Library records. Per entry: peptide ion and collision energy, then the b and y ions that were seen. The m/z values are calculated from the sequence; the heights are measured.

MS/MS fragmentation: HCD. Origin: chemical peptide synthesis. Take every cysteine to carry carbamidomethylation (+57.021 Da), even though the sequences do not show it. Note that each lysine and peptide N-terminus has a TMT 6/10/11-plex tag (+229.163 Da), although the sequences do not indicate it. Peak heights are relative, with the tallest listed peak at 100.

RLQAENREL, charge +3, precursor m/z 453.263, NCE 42
132.102 35 y1
193.639 49 b1++
250.181 5 b2++
314.211 32 b3++
349.729 23 b4++
386.271 10 b1
414.250 100 b5++
417.246 16 y3
471.272 87 b6++
499.355 82 b2
531.289 82 y4
627.414 6 b3
660.331 48 y5
698.451 4 b4
731.368 55 y6
827.494 6 b5
859.427 30 y7
941.537 13 b6
972.511 15 y8

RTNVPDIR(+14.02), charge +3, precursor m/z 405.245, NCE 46
189.135 87 y1
193.639 8 b1++
244.163 3 b2++
257.653 3 y4++
301.185 17 b3++
302.219 100 y2
350.719 3 b4++
386.271 4 b1
399.245 2 b5++
417.246 23 y3
456.759 7 b6++
487.319 4 b2
514.298 33 y4
601.362 8 b3
613.367 2 y5
700.430 2 b4
727.410 2 y6

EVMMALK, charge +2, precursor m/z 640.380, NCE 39
359.213 100 b1
376.276 61 y1
458.281 62 b2
489.360 35 y2
560.397 39 y3
589.322 61 b3
691.437 31 y4
720.362 39 b4
791.399 43 b5
822.478 29 y5
904.483 16 b6
921.546 19 y6

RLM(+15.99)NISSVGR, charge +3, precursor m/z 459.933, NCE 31
175.119 40 y1
193.639 10 b1++
232.140 8 y2
250.181 3 b2++
253.140 2 y5++
309.682 1 y6++
323.699 3 b3++
331.209 10 y3
380.720 9 b4++
386.271 1 b1
418.241 39 y4
437.263 5 b5++
480.779 8 b6++
505.273 100 y5
524.295 25 b7++
573.829 13 b8++
602.339 17 b9++
618.357 17 y6
732.400 10 y7
1047.582 3 b7

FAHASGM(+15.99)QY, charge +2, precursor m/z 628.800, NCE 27
182.081 8 y1
310.140 17 y2
328.690 4 b4++
372.206 8 b5++
377.239 4 b1
400.716 40 b6++
448.276 15 b2
457.175 8 y3
474.234 73 b7++
514.197 4 y4
538.263 100 b8++
585.335 42 b3
601.229 5 y5
656.372 48 b4
672.266 6 y6
743.404 29 b5
800.425 27 b6
947.461 33 b7

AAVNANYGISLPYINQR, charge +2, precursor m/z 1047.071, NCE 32
175.119 25 y1
301.207 62 b1
372.244 100 b2
417.220 25 y3
471.313 100 b3
585.356 62 b4
656.393 38 b5
770.436 38 b6
790.421 88 y6
903.505 25 y7
933.499 25 b7
990.521 75 b8
1103.605 38 b9
1160.642 38 y10
1190.637 25 b10
1303.721 25 b11
1323.706 12 y11
1508.786 12 y13

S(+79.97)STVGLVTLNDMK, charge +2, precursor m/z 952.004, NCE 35
376.276 65 y1
397.169 27 b1
507.316 100 y2
585.248 4 b3
622.343 20 y3
684.317 6 b4
736.386 23 y4
741.338 8 b5
849.470 18 y5
854.422 16 b6
950.518 44 y6
953.491 7 b7
1049.586 27 y7
1162.670 9 y8
1219.692 32 y9
1281.665 4 b10
1318.760 8 y10
1419.808 7 y11
1506.840 8 y12

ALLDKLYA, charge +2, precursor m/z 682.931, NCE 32
253.118 3 y2
301.207 50 b1
414.291 35 b2
500.334 38 b5++
527.375 18 b3
556.876 100 b6++
638.407 65 b7++
642.402 43 b4
723.460 27 y4
838.487 6 y5
951.571 5 y6

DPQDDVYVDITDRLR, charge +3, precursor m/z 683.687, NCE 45
175.119 33 y1
222.656 21 y3++
280.169 2 y4++
288.203 20 y2
330.693 3 y5++
345.197 89 b1
387.235 17 y6++
442.250 12 b2
444.304 13 y3
444.749 2 y7++
494.283 2 y8++
559.331 1 y4
570.308 14 b3
575.814 3 y9++
625.349 6 y10++
660.379 2 y5
682.862 1 y11++
685.335 25 b4
773.463 3 y6
800.362 100 b5
852.931 1 y14++
881.428 2 b13++
888.490 2 y7
899.431 15 b6
987.558 2 y8
1062.494 3 b7
1150.621 1 y9